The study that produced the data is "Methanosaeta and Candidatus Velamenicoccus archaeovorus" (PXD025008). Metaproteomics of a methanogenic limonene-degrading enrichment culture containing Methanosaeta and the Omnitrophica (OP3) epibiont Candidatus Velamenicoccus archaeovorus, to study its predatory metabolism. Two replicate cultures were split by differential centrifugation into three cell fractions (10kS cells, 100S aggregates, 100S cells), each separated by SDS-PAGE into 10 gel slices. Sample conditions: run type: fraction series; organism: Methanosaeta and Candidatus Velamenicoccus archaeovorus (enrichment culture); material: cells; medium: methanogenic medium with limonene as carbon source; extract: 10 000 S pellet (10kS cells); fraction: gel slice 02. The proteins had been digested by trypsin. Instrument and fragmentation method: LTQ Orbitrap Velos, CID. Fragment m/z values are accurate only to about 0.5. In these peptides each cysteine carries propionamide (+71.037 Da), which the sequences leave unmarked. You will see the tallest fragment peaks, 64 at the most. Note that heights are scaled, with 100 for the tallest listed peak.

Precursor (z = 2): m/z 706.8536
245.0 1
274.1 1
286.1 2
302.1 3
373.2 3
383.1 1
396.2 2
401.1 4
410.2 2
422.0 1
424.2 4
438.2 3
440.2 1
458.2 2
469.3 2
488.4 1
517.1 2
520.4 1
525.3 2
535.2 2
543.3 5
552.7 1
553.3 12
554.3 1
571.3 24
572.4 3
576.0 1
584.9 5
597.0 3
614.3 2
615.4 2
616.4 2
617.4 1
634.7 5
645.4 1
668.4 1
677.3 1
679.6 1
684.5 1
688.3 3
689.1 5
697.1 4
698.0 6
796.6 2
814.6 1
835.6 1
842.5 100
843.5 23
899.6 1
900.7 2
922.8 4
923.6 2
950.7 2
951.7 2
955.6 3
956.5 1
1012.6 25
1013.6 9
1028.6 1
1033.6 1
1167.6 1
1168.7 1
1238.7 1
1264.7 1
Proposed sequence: DEGVGIPQEEIAR
P(correct): 0.99
Bond coverage: 6 of 12 | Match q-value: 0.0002 | Order not fixed by the main ion series: D1-E2, P7-Q8, E9-R13
Assigned peaks: y7 at 842.5; y8 at 955.6; y9 at 1012.6; y11²⁺ at 584.9; b3 at 302.1; b4 at 401.1; b5 at 458.2; b6 at 571.3; b8 at 796.6; y8-H2O²⁺ at 469.3; b6-H2O at 553.3; a4 at 373.2; a6 at 543.3; p-H2O²⁺ at 698.0; b6-H2O 13C at 554.3; b6 13C at 572.4; y7 13C at 843.5; y8 13C at 956.5; y9 13C at 1013.6